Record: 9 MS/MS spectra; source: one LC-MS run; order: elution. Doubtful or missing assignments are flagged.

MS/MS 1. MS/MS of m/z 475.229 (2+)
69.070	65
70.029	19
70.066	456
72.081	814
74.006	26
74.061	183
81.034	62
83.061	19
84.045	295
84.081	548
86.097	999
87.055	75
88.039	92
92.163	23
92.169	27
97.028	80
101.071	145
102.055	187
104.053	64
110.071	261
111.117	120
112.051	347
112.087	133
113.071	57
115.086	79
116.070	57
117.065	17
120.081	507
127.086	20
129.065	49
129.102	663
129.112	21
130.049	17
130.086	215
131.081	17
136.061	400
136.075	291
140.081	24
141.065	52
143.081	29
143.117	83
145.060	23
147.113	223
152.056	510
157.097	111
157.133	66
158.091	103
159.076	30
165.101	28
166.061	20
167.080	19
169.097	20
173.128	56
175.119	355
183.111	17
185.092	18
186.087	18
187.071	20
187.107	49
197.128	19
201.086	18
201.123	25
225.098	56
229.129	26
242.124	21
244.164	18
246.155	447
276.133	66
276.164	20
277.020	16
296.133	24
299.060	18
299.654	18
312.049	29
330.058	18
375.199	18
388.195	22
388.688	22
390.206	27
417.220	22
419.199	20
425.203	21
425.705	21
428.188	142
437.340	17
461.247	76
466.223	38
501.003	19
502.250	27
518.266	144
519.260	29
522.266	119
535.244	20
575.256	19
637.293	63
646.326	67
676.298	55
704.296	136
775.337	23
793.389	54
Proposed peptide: (fo)-GRADFEAR
Assignment confidence: 0.60
Peak identities: immonium F = 120.081, y2+ = 246.155, y1+ = 175.119, immonium E-H2O = 84.045, immonium E = 102.055, b4+ = 428.188, b6+ = 704.296, immonium R-NH3 = 112.087, y4+ = 522.266, y1-NH3+ = 158.091, immonium D = 88.039, y5+ = 637.293, b2-NH3+ = 225.098, prec-H2O++ = 466.223, y2-NH3+ = 229.129, b3-NH3+ = 296.133, b7+ = 775.337, b2+ = 242.124, immonium R = 129.112, b5+ = 575.256, y3+ = 375.199

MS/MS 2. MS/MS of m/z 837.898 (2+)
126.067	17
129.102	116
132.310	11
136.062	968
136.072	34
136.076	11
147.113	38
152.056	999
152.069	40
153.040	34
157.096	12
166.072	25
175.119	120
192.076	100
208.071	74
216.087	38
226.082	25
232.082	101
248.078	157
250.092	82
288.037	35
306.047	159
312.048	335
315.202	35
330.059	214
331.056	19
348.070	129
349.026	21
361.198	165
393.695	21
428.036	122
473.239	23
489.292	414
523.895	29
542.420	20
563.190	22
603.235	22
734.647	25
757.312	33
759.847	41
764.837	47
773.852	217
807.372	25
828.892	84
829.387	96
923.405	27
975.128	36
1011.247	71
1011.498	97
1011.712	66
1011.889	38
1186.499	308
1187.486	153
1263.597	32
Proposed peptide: none found

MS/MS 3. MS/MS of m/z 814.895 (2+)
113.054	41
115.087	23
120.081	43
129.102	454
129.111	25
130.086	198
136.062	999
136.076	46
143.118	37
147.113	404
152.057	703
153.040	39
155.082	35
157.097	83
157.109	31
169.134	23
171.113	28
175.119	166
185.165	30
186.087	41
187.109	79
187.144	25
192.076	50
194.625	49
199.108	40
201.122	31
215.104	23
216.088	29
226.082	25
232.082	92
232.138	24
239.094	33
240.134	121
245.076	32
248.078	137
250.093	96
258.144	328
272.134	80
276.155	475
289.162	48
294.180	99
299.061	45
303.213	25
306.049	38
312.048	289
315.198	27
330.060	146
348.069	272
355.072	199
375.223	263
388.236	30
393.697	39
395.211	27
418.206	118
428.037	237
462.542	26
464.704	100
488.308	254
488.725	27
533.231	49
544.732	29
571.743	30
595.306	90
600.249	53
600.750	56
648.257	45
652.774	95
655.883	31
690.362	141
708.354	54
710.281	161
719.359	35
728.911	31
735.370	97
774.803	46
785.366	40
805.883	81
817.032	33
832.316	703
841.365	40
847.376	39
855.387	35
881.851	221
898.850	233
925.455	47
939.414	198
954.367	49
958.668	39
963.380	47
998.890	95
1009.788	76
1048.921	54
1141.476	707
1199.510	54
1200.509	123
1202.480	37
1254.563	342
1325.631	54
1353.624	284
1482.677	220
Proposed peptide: (fo)-NAPEERVDSDIVEK
Assignment confidence: 0.90
PTMs: formylation on the N-terminus
Species: Caulobacter vibrioides
Residues whose order the peaks leave open: N1-A2, P3-E4, E5-D8, S9-D10
Peak identities: b10+ = 1141.476, y2+ = 276.155, y1-H2O+ = 129.102, y1+ = 147.113, b11+ = 1254.563, y2-H2O+ = 258.144, b12+ = 1353.624, y3+ = 375.223, y4+ = 488.308, b13+ = 1482.677, y1-NH3+ = 130.086, b8+ = 939.414, y6+ = 690.362, y10++ = 595.306, prec-H2O++ = 805.883, y12++ = 708.354, a12+ = 1325.631, a2+ = 186.087

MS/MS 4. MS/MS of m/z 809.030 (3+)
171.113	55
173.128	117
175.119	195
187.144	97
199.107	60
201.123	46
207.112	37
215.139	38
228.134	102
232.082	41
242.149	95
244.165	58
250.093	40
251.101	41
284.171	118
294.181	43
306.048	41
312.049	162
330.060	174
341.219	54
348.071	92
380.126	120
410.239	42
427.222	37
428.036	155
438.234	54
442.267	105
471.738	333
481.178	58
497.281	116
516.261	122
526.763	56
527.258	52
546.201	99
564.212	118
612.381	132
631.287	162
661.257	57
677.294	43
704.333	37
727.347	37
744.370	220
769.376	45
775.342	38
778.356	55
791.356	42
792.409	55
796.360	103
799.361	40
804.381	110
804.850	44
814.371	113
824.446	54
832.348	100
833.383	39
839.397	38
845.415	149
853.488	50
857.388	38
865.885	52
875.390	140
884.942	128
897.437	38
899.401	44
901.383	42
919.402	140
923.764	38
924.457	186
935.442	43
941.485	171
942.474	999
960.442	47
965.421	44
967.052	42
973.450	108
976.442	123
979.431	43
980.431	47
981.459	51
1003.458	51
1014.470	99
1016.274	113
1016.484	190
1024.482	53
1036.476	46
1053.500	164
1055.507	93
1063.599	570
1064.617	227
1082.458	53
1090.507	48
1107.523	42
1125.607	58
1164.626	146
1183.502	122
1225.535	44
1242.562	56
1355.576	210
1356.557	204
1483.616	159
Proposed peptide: (fo)-GYMTTIHSYTGDQPTLDTMHK
Assignment confidence: 0.85
PTMs: formylation on the N-terminus
Species: Caulobacter vibrioides
Residues whose order the peaks leave open: G1-M3, T5-I6, H7-S8, G11-D12, T18-M19, H20-K21
Peak identities: y8+ = 942.474, y8++ = 471.738, y6+ = 744.370, b12+ = 1355.576, y8-H2O+ = 924.457, y9-NH3+ = 1053.500, y5+ = 631.287, b13+ = 1483.616, y7+ = 845.415, b8+ = 919.402, y4+ = 516.261, b10+ = 1183.502, b3+ = 380.126, y2+ = 284.171, b5-H2O+ = 564.212, b15-H2O++ = 832.348, y18-H2O++ = 1014.470, int TI-CO = 187.144, int PT = 199.107, b4+ = 481.178, y11+ = 1242.562, y9-H2O++ = 526.763, int PT-CO = 171.113, b9+ = 1082.458, y9-NH3++ = 527.258, y15++ = 865.885, y11-NH3+ = 1225.535, b6-H2O+ = 677.294, b8-H2O+ = 901.383, int SY = 251.101, y15-NH3++ = 857.388, int TI = 215.139, y6-NH3+ = 727.347

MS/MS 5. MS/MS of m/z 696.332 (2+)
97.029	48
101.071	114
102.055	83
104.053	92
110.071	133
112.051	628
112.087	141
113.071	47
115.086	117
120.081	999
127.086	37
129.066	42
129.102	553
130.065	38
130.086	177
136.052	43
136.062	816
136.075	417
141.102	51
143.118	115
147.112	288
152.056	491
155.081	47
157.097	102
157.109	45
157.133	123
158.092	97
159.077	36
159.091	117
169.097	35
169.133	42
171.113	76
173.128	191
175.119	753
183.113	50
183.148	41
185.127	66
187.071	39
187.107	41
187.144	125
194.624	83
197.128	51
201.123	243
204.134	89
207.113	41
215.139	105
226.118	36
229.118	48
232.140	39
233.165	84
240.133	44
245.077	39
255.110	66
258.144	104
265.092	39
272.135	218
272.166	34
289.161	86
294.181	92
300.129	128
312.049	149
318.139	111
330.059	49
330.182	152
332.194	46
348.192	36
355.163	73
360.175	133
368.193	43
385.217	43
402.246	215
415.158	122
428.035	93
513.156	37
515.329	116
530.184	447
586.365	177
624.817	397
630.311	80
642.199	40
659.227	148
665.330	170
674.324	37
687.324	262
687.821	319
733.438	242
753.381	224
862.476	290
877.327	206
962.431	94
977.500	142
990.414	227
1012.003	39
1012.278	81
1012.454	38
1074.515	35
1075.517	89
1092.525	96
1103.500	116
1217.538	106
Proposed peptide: (fo)-DRDDEFAILNR
Assignment confidence: 0.80
Peak identities: immonium F = 120.081, y1+ = 175.119, b4+ = 530.184, y10++ = 624.817, prec-NH3++ = 687.821, y7+ = 862.476, prec-H2O++ = 687.324, y6+ = 733.438, b8+ = 990.414, a2+ = 272.135, y3+ = 402.246, b7+ = 877.327, y5+ = 586.365, b5+ = 659.227, y8+ = 977.500, immonium R-NH3 = 112.087, b2+ = 300.129, int AI-CO = 157.133, b3+ = 415.158, y4+ = 515.329, b9+ = 1103.500, b10+ = 1217.538, y1-NH3+ = 158.092, y9+ = 1092.525, y2+ = 289.161, immonium E = 102.055, int AI = 185.127, int FAI = 332.194, y1-H2O+ = 157.109, y3-NH3+ = 385.217, b5-NH3+ = 642.199, int DE = 245.077, b4-NH3+ = 513.156, y9-H2O+ = 1074.515

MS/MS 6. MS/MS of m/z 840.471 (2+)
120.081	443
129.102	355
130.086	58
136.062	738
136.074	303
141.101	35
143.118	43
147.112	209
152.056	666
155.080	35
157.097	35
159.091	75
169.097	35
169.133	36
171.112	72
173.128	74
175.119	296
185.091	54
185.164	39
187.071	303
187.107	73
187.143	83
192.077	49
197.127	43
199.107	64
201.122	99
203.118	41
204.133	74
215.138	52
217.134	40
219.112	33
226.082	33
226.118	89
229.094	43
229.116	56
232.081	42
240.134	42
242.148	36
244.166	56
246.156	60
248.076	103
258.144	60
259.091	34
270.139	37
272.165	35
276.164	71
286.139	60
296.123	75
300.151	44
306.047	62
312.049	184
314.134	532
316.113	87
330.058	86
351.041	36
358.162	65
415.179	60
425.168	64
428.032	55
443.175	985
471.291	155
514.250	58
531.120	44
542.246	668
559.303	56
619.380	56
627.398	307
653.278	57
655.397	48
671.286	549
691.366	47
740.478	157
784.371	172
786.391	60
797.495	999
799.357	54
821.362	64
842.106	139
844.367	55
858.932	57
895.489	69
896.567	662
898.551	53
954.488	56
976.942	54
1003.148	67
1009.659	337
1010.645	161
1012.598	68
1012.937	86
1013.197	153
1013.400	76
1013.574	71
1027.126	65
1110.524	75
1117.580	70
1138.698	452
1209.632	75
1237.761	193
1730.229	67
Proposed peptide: (fo)-VGEEVEIVGIRPVQK
Assignment confidence: 0.90
PTMs: formylation on the N-terminus
Species: Caulobacter vibrioides
Residues whose order the peaks leave open: V1-G2, P12-Q14
Peak identities: y7+ = 797.495, b4+ = 443.175, b5+ = 542.246, y8+ = 896.567, b6+ = 671.286, b3+ = 314.134, y10+ = 1138.698, y1-H2O+ = 129.102, y9+ = 1009.659, y5+ = 627.398, int GE = 187.071, y1+ = 147.112, y11+ = 1237.761, b7+ = 784.371, y6+ = 740.478, y4+ = 471.291, int EV-CO = 201.122, int GEE = 316.113, b3-H2O+ = 296.123, b11+ = 1209.632, int GI = 171.112, int EEV = 358.162, b4-H2O+ = 425.168, y2-NH3+ = 258.144, a4+ = 415.179, a3+ = 286.139, y1-NH3+ = 130.086, a5+ = 514.250, b6-H2O+ = 653.278, y11++ = 619.380, int EV = 229.116, b2+ = 185.091, int GI-CO = 143.118, int PV = 197.127, int PV-CO = 169.133, a2+ = 157.097, int EE = 259.091

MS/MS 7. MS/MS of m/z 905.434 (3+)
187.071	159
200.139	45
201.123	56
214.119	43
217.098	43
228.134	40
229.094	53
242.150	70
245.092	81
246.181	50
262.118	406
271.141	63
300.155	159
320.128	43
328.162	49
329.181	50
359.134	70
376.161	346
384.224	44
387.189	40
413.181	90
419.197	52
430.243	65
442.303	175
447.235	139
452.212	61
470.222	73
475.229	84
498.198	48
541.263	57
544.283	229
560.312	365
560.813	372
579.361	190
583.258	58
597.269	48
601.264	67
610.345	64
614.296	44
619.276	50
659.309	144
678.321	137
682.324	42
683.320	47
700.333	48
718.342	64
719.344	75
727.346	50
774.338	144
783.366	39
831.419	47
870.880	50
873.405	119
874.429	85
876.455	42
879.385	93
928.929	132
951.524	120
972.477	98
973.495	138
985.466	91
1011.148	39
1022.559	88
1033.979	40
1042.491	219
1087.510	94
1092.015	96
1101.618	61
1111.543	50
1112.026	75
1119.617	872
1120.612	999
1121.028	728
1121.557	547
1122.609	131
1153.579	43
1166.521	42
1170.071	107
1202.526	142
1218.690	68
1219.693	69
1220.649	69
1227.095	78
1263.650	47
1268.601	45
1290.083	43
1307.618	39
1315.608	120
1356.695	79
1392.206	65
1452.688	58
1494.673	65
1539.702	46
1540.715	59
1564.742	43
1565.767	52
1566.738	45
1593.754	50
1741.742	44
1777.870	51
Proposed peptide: FNNVGVNLVW(diox)SHLDDVVDDNPASR
Assignment confidence: 0.90
PTMs: dioxidation on W10
Species: Caulobacter vibrioides
Residues whose order the peaks leave open: F1-N2, P21-R24
Peak identities: b2+ = 262.118, b3+ = 376.161, y5+ = 544.283, y18++ = 1042.491, y7+ = 774.338, y6+ = 659.309, y11+ = 1202.526, a4+ = 447.235, y16++ = 928.929, y12+ = 1315.608, y8+ = 873.405, y21++ = 1170.071, y9+ = 972.477, y19++ = 1092.015, y10+ = 1087.510, y15++ = 879.385, y17++ = 985.466, b4+ = 475.229, b2-NH3+ = 245.092, y20-NH3++ = 1112.026, b3-NH3+ = 359.134, y4+ = 430.243, int NVG = 271.141, y14+ iso1 = 1540.715, y13+ = 1452.688, y15-NH3++ = 870.880, y20-H2O++ = 1111.543, b7-H2O+ = 727.346, int NNV = 328.162, b12++ = 700.333, y14+ = 1539.702, b6-NH3+ = 614.296, int GVNL = 384.224, y18-NH3++ = 1033.979

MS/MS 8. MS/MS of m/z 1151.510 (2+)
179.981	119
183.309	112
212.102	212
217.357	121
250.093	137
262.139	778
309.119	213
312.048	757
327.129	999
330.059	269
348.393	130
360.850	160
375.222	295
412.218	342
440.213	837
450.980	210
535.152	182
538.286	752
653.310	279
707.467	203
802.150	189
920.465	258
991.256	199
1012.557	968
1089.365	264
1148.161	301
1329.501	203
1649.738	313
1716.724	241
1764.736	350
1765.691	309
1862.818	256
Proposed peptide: (fo)-SPNIFFDDVAREDDDYLDK
Assignment confidence: 0.40
Peak identities: b3+ = 327.129, b4+ = 440.213, y2+ = 262.139, y4+ = 538.286, b15+ = 1764.736, a4+ = 412.218, y3+ = 375.222, y5+ = 653.310, y15+ = 1862.818, b3-H2O+ = 309.119, int PN = 212.102

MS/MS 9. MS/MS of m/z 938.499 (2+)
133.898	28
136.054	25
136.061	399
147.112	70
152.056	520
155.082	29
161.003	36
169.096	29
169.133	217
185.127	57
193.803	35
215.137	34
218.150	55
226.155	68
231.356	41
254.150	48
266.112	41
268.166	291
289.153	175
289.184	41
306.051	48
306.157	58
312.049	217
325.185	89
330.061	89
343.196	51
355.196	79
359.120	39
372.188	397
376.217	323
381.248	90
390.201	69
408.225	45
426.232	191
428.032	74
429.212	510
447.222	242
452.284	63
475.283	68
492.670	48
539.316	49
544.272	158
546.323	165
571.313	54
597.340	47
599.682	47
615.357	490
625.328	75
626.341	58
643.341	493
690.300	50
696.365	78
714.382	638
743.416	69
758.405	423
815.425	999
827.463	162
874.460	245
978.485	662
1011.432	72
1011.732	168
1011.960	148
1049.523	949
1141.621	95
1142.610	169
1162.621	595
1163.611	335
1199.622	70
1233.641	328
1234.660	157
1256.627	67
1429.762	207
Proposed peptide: (fo)-LFTGPVAIAYGPDAVSAAK
Assignment confidence: 0.90
PTMs: formylation on the N-terminus
Species: Caulobacter vibrioides
Residues whose order the peaks leave open: L1-F2, P12-D13
Peak identities: y9+ = 815.425, y11+ = 1049.523, y10+ = 978.485, b7+ = 714.382, b4-H2O+ = 429.212, b6+ = 643.341, y8+ = 758.405, b3-H2O+ = 372.188, y13+ = 1233.641, y4+ = 376.217, int PVA = 268.166, b4+ = 447.222, y15+ = 1429.762, b2+ = 289.153, y6+ = 546.323, b8+ = 827.463, b5+ = 544.272, int PVAI = 381.248, int GPVA = 325.185, int TGPV = 355.196, b7-H2O+ = 696.365, b6-H2O+ = 625.328, y1+ = 147.112, b3+ = 390.201, y5+ = 475.283, int PVAIA = 452.284, int AI = 185.127, y2+ = 218.150, int GPV = 254.150, y3+ = 289.184, int GP = 155.082

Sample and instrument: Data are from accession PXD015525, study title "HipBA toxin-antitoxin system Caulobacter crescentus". Organism(s): Caulobacter vibrioides NA1000. Recorded for this sample: strain: NA1000; material: cells; genotype: wild type; time: exponential phase; medium: PYE; extract: SCX fraction, IMAC phosphopeptide enrichment. Peptides were produced with trypsin as the protease. These are HCD spectra acquired on Q Exactive.